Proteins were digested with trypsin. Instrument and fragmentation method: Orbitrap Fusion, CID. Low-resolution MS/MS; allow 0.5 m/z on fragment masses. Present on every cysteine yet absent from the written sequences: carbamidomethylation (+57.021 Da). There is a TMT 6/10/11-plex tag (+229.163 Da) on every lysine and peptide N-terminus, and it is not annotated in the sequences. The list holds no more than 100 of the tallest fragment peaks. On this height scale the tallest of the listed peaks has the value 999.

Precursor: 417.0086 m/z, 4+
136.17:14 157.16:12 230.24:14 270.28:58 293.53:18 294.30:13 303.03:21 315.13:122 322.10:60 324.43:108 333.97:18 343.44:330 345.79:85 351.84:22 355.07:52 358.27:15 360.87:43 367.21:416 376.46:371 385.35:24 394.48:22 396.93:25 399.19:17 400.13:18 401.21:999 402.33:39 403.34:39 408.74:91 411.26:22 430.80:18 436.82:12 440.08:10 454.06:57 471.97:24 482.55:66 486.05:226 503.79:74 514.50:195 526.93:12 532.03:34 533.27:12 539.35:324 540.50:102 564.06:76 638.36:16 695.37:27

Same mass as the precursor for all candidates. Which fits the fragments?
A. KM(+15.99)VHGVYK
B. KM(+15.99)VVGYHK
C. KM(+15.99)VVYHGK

A fits best. Totals of matched b and y ions: 12 for A, 5 for B and 6 for C.

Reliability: good, 95%
Peak assignments: y2 = 539.35, y2 2+ = 270.28, y4 = 695.37, b4 2+ = 486.05, b4 3+ = 324.43, b5 2+ = 514.50, b5 3+ = 343.44, b6 2+ = 564.06, y1 or b6 3+ = 376.46, y2 M+1 = 540.50